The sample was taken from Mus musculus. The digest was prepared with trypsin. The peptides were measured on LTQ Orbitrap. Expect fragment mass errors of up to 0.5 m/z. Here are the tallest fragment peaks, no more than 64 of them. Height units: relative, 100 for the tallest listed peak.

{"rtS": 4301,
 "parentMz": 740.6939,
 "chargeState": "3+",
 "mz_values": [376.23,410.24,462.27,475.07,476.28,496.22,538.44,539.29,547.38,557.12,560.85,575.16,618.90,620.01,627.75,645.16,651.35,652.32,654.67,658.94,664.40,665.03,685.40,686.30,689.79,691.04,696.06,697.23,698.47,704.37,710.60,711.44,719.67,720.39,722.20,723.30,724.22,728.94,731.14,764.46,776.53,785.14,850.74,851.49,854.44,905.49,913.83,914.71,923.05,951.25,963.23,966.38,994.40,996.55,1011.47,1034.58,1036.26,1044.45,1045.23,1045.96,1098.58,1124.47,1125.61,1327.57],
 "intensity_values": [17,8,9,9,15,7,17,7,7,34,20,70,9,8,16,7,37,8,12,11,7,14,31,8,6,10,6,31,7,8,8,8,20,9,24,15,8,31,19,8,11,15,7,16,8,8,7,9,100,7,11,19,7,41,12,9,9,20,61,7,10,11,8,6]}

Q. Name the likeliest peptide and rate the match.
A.
1) MPFPVNHGASSEDSLLQDAAK[Label:13C(6)] (0.99)

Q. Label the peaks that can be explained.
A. b3 = 376.23; y4 = 410.24; b9++ = 476.28; y5 = 538.44; y5 13C = 539.29; b12-H2O++ = 618.90; b12++ = 627.75; y6 = 651.35; y6 13C = 652.32; y19+++ = 665.03; b13++ = 685.40; y20+++ = 697.23; b14++ = 728.94; y7 = 764.46; b15-H2O++ = 776.53; y8 = 851.49; y18++ = 923.05; b9 = 951.25; y9 = 966.38; y19++ = 996.55; b20++ = 1034.58; y20++ = 1045.23

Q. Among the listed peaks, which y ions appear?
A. y4, y5, y6, y7, y8, y9, y18, y19 and y20.

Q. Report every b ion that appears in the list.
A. b3, b9, b12, b13, b14 and b20.